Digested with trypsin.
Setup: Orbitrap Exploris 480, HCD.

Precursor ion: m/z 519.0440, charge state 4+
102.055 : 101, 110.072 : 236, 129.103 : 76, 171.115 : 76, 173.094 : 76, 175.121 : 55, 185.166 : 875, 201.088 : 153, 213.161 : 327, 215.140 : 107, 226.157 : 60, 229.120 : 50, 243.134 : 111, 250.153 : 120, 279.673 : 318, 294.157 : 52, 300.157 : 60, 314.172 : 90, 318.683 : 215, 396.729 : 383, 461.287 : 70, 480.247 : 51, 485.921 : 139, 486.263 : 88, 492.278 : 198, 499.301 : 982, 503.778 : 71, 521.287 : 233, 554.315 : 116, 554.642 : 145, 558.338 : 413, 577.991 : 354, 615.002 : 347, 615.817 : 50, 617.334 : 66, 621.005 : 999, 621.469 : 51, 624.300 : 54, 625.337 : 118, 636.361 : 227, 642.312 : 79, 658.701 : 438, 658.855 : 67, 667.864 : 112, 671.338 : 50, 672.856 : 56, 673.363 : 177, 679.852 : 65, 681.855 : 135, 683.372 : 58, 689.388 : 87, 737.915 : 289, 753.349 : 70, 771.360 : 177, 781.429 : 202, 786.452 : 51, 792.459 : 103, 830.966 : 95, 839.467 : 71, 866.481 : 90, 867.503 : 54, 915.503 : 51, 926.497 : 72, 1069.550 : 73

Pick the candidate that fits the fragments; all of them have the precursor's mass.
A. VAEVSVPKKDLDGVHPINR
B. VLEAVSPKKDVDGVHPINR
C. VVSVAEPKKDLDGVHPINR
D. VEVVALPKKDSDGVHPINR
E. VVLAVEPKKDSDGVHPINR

Option B. b and y ions matched in the spectrum: 11 for A, 21 for B, 8 for C, 10 for D and 9 for E.

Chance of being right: 0.99
Peak assignments: immonium E 102.055, immonium H 110.072, int AV 171.115, int EA-CO 173.094, y1 175.121, a2 185.166, int EA 201.088, b2 213.161, int LE-CO 215.140, int PK 226.157, int LE 243.134, y4++ 250.153, int GVH 294.157, int EAV 300.157, int LEA 314.172, y5++ 318.683, y7++ 396.729, y13+++ 492.278, y4 499.301, y9++ 503.778, y14+++ 521.287, y15+++ 554.315, y16+++ 577.991, y17+++ 621.005, y11++ 625.337, y5 636.361, y18+++ 658.701, int PKKDVD 683.372, y12++ 689.388, y13++ 737.915, y14++ 781.429, y7 792.459, y15++ 830.966, y16++ 866.481
Looks chimeric with: TPQDTVEIDPTGKR (3+), giving y4 461.287, y5 558.338, b6 642.312, y6 673.363, b7 771.360, y7 786.452